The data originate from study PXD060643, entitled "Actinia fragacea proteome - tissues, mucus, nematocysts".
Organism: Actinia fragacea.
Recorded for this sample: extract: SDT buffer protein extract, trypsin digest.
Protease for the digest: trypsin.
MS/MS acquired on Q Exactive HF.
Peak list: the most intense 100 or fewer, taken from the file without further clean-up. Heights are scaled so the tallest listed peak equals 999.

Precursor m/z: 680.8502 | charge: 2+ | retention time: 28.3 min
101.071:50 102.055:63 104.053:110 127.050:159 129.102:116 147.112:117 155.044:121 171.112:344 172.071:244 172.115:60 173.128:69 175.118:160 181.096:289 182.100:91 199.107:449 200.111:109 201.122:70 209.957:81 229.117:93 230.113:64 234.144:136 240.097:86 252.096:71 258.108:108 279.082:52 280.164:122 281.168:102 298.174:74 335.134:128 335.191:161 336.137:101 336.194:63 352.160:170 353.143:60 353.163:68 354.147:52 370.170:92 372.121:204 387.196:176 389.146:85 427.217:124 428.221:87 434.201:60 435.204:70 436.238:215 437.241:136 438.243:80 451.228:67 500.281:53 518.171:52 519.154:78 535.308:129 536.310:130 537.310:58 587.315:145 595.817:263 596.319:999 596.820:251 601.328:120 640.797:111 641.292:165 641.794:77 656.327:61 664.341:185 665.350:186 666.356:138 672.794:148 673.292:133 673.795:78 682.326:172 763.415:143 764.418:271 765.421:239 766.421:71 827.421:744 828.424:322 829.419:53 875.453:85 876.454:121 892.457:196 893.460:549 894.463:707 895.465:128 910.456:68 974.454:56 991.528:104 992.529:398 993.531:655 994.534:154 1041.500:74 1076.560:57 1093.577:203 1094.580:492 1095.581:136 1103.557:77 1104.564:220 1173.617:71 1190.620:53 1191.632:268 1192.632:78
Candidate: GNPTVEVEVTTSK 99%
Modifications: none
Molecular formula: C57H97N15O23
Calculated mass: 1359.6882 Da
Mass error: -1.7 ppm
Explained intensity: 16%
Bonds covered: 9 of 12
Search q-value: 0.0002
Source protein: Enolase (LOC116297526, A0A6P8I1G4)
Protein positions: 62-74
Measured neutral mass: 1359.686 Da
Peak identities:
102.055	immonium E
129.102	y1-18
147.112	y1
155.044	b2-17
172.071	b2
234.144	y2
252.096	b3-17
335.191	y3
336.194	y3 M+1
352.160	b4-18
353.143	b4-17
353.163	b4-18 M+1
370.170	b4
436.238	y4
437.241	y4 M+1
438.243	y4 M+2
451.228	b5-18
535.308	y5
763.415	y7
892.457	y8
991.528	y9